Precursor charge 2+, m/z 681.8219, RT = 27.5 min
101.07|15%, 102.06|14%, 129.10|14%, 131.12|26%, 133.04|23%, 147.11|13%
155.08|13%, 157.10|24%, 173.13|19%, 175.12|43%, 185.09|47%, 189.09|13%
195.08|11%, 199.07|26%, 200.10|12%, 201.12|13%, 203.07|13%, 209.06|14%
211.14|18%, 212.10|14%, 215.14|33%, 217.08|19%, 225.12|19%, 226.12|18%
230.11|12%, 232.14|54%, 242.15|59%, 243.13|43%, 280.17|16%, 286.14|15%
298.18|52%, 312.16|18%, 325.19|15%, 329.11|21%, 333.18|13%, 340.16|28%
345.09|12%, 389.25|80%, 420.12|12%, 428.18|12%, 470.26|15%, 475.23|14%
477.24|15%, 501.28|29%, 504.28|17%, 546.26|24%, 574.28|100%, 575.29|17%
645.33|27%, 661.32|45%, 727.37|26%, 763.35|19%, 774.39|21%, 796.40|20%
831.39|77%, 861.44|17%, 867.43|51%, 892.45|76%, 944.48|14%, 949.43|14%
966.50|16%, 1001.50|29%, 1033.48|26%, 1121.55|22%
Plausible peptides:
1. ESLGDSLSPGSGEK, 99%
Chemical formula: C55H91N15O25 | Calculated mass: 1361.6311 Da | Matched intensity: 27% | Cleavages seen: 9 of 13 | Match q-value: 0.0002 | Protein: Microtubule associated protein 9 (MAP9, A0ABI7YRT4) | Position in protein: 251-264 | Stretches of unproven order: E1-S2, G4-D5, G10-S11, G12-E13
Marked peaks: a1+ (102.06) | y1-H2O+ (129.10) | y1+ (147.11) | a2+ (189.09) | b2-H2O+ (199.07) | b2+ (217.08) | int. LSP-H2O (280.17) | int. LGD (286.14) | int. LSP (298.18) | b3-H2O+ (312.16) | y3+ (333.18) | int. PGSGE (428.18) | y5+ (477.24) | y6+ (574.28) | y7+ (661.32) | y8+ (774.39) | y9+ (861.44) | y11+ (1033.48)

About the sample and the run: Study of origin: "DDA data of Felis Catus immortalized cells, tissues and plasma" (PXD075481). The sample was sourced from Felis catus. Resource study building a PeptideAtlas of the domestic cat proteome from immortalized feline cell lines, several tissues and serum using DDA proteomics. Tissues come from a single healthy cat, acquired as technical replicate runs; the aim is identification coverage, not comparison between groups. Sample conditions: material: brain tissue; health: healthy. The protease here was trypsin. MS/MS on Q Exactive HF, fragmentation by HCD.